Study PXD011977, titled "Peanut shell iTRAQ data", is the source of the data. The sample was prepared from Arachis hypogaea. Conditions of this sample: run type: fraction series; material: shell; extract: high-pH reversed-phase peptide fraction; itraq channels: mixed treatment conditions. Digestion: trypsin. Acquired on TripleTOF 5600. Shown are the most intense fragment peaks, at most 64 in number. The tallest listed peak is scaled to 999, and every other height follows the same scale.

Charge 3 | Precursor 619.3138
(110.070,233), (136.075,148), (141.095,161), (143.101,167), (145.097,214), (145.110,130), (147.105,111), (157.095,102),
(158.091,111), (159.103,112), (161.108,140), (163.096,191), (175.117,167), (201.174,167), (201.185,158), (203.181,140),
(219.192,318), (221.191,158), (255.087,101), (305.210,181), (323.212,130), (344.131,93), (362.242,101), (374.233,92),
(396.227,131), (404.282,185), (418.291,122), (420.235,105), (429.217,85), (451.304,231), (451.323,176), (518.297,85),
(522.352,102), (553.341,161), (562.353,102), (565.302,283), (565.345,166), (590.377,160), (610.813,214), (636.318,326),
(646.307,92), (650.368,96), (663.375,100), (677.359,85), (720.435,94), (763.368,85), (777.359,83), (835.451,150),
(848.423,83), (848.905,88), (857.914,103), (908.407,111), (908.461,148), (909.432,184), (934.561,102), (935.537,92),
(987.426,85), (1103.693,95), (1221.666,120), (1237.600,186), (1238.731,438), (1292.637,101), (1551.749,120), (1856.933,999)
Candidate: [iTRAQ8plex]-SEDVGRPMDFVGSR
Confidence: about even
Other possibilities: -
Observed mass: 1854.920 Da
Fragment ions: y1-NH3+ (158.091), y1+ (175.117), cleaved tag (305.210), y5+ (565.302), y11++ (610.813), b9++ (646.307), y8+ (908.407)